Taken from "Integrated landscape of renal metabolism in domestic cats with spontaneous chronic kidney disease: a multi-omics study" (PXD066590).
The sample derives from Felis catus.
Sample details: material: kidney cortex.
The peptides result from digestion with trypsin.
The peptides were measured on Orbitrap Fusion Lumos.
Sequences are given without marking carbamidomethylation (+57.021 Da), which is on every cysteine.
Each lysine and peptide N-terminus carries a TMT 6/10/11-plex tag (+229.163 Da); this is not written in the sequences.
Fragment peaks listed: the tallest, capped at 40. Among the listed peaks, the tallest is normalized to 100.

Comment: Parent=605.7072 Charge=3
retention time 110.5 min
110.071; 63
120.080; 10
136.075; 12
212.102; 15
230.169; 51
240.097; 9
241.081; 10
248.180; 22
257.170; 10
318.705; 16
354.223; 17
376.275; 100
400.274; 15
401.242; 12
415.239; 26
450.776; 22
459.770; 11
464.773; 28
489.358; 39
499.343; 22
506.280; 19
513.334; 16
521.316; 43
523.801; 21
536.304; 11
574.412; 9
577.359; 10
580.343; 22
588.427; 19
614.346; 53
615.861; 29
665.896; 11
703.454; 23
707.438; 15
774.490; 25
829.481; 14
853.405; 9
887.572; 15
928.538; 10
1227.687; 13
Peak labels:
y1 +K	376.275
y2 +I	489.358
y3 +V	588.427
y4 +D	703.454
y5 +A	774.490
y6 +L	887.572
b5^2	415.239
b6 +V	928.538
b6^2	464.773
b7^2 +L	521.316
b9 +AD	1227.687
b9^2	614.346
whole tag	230.169
ID: REVNTVLADVIK
Confidence: firm
PTMs: only the fixed ones | Chemical formula: C75[13C]8H145N19[15N]2O23 | Calculated monoisotopic mass: 1814.1031 Da | Error: -1.8 ppm | Intensity explained: 50% | Backbone bonds with an ion: 7 of 11 | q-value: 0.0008 | Taxon: Felis catus | Residues whose order the peaks leave open: R1-T5